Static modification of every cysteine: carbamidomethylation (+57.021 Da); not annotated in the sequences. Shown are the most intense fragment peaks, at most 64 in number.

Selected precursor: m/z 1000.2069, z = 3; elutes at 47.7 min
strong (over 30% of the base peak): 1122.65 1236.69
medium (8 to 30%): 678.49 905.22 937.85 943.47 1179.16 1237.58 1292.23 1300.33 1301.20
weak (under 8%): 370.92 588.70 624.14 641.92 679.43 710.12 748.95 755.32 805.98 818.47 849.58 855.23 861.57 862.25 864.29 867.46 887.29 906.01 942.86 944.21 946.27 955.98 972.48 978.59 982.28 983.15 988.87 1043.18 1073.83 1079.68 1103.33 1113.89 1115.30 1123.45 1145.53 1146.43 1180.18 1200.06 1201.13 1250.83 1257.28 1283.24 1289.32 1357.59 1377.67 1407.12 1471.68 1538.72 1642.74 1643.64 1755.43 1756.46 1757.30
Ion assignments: y6 818.47, y18^2 1122.65, y19^2 1179.16, y20^2 1236.69, y21^2 1300.33, y22^3 905.22, b7 755.32, b14 1642.74, y23-H2O^3 or y23-NH3^3 937.85, y15^2 or y23^3 943.47, b14 isotope 1643.64
Ranked matches:
  GIDIQDLPYVIHYDLPLSKETYLHR	99%
Modified residues: none
Precursor error: +13.0 ppm
Intensity explained: 48%
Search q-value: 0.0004
Protein: Superfamily II DNA/RNA helicase (C8U37_11046, A0A2T5IJX8)
Position in protein: 298-322
Order taken from the database: G1-D3, P8-D14, L15-K19, E20-R25

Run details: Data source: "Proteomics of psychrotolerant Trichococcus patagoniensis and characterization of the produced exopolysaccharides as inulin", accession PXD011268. Sample species: Trichococcus patagoniensis. Digest: trypsin. Spectra were recorded on LTQ Orbitrap using CID fragmentation. MS2 resolution: low (0.5 m/z tolerance).